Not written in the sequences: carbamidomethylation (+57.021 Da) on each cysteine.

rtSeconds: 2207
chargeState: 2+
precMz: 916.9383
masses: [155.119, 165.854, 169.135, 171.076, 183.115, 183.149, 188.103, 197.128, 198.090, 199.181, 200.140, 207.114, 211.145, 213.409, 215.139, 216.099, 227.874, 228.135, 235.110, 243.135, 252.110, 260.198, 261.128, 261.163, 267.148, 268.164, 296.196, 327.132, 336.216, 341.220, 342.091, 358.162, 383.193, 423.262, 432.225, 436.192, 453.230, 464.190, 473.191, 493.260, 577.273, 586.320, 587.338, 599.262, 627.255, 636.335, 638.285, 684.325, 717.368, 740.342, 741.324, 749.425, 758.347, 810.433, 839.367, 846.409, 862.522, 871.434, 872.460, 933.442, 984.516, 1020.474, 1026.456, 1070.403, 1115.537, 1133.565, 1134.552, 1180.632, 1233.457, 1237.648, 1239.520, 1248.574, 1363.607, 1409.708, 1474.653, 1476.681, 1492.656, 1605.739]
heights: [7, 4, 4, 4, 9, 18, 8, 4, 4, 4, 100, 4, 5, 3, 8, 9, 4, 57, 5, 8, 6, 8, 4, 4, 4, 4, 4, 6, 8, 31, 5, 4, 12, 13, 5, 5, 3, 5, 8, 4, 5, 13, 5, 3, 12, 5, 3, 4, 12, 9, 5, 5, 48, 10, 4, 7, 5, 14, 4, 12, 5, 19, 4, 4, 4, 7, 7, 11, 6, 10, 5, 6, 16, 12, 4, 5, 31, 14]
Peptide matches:
1. NLIEDDLSSEMYYIK (prob. 0.99)
Formula: C81H125N17O29S
Monoisotopic mass: 1831.8550 Da
Backbone bonds with an ion: 11 of 14
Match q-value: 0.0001
Observed mass: 1831.862 Da
Ions assigned:
200.140  a2+
215.139  int(IE-CO)
228.135  b2+
243.135  int(IE)
260.198  y2+
327.132  int(YY)
341.220  b3+
358.162  int(IED)
423.262  y3+
473.191  int(IEDD)
586.320  y4+
717.368  y5+
846.409  y6+
933.442  y7+
1020.474  y8+
1115.537  y9-H2O+
1133.565  y9+
1363.607  y11+
1474.653  y12-H2O+
1492.656  y12+
1605.739  y13+

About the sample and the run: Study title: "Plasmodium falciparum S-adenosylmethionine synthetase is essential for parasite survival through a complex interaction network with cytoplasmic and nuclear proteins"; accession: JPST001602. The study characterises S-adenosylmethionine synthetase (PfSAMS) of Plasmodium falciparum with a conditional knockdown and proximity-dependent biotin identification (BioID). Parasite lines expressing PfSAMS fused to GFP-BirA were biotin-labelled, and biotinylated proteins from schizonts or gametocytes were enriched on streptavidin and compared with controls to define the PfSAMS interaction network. Experimental condition: organism: Plasmodium falciparum; strain: NF54; extract: streptavidin pull-down of biotinylated proteins; method: nanoLC-MS/MS Orbitrap Exploris 480 DDA positive mode. The peptides come from proteins digested with trypsin. Dissociation method: HCD.